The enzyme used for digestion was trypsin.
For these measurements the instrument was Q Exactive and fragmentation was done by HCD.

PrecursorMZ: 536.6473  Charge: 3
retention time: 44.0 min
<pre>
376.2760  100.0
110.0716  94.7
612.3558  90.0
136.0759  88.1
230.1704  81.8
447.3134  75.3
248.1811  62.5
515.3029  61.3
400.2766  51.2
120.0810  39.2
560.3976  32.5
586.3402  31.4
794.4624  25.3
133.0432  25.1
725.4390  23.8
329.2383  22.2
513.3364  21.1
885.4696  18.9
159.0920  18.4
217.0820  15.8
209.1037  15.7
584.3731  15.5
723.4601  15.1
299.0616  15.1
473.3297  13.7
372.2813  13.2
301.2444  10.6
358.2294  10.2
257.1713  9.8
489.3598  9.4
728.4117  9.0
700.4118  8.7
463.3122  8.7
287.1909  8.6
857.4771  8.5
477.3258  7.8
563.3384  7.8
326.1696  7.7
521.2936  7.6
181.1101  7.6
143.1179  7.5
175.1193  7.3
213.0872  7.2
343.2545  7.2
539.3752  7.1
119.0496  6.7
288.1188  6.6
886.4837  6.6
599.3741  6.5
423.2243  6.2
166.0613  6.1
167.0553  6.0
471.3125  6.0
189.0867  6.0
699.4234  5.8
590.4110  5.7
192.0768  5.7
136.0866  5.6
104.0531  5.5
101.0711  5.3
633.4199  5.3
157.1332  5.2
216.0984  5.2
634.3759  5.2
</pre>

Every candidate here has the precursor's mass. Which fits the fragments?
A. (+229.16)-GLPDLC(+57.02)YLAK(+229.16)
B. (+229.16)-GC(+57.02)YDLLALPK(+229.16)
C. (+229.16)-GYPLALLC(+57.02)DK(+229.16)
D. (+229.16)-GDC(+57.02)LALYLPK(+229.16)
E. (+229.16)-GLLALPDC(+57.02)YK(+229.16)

A, peptide (+229.16)-GLPDLC(+57.02)YLAK(+229.16). Tally of matched b and y ions: 9 for A, 3 for B, 3 for C, 3 for D and 3 for E.

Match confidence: almost certain
Marked peaks:
- 133.04: immonium C(cam)
- 136.08: immonium Y
- 230.17: tag ion
- 287.19: b1
- 326.17: internal LPD
- 372.28: a2
- 376.28: y1
- 400.28: b2
- 447.31: y2
- 560.40: y3
- 612.36: b4
- 723.46: y4
- 725.44: b5
- 857.48: a6
- 885.47: b6